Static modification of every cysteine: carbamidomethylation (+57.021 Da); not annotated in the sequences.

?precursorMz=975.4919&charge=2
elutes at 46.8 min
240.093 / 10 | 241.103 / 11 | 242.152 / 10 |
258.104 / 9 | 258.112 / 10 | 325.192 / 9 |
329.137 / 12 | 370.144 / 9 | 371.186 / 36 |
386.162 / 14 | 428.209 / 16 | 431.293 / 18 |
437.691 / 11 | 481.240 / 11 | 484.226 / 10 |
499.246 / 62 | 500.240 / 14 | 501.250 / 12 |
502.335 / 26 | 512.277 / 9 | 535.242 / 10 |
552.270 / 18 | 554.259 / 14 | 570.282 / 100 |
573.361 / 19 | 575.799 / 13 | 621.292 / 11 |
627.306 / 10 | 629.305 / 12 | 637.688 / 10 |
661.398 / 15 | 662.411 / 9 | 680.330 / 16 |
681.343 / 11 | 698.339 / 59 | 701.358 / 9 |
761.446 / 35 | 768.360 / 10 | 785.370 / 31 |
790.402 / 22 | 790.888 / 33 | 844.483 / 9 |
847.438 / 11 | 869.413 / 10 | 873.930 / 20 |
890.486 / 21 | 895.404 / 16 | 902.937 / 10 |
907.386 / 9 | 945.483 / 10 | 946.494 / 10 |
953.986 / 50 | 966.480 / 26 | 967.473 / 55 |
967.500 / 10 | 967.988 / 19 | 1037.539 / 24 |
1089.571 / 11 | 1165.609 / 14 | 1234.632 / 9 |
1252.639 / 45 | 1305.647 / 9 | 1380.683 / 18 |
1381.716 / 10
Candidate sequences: {"ADALQAGASQFETSAAK[Carbamyl]LK": "80%", "ADALQAGASQFETSAAKLK[Carbamyl]": "10%"}
The doubt is over which residue is modified.
Precursor neutral mass: 1948.969 Da
What each peak is for the leading candidate: {"570.282": "b6", "499.246": "b5", "698.339": "b8", "1252.639": "y11", "371.186": "b4", "761.446": "y7", "785.370": "b9", "502.335": "y4", "966.480": "precursor-H2O(2+)", "790.402": "y15(2+)", "890.486": "y8", "573.361": "y5", "431.293": "y3", "552.270": "b6-H2O", "428.209": "DALQ internal", "680.330": "b8-H2O", "1165.609": "y10", "481.240": "b5-H2O", "240.093": "b3-H2O", "627.306": "b7", "1234.632": "y11-H2O", "258.104": "b3"}

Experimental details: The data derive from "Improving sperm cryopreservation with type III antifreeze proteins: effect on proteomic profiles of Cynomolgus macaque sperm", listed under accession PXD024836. Experimental condition: organism: Macaca fascicularis; material: sperm. The digest was prepared with trypsin. Instrument | timsTOF Pro.